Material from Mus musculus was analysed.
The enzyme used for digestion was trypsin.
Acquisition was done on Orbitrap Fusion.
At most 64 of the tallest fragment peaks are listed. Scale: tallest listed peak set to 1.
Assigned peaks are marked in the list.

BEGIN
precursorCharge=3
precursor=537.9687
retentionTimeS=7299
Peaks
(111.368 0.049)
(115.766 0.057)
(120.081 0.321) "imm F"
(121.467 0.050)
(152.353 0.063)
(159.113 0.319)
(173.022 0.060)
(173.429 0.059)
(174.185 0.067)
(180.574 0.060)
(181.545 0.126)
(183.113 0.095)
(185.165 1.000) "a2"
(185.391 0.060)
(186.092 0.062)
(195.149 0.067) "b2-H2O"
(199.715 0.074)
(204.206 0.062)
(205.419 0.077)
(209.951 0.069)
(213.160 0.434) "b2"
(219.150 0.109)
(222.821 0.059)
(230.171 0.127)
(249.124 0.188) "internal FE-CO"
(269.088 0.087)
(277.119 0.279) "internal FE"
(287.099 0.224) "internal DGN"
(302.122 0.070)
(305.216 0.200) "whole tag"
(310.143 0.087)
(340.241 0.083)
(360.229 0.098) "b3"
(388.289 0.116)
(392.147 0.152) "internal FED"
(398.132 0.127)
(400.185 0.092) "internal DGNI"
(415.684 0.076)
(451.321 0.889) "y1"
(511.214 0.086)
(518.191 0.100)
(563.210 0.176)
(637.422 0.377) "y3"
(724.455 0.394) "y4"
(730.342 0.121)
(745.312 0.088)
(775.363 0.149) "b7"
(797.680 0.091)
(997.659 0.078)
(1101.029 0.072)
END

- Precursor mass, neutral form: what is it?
  The m/z less the proton mass (1.00728), all multiplied by 3, is 1610.884 Da.

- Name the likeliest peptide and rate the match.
  IVFEDGNISVSK[+304.2071]
Match confidence: 0.99

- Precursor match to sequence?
  The error is +0.2 ppm relative to the theoretical m/z of 537.9686.

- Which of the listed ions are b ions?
  b2, b3 and b7.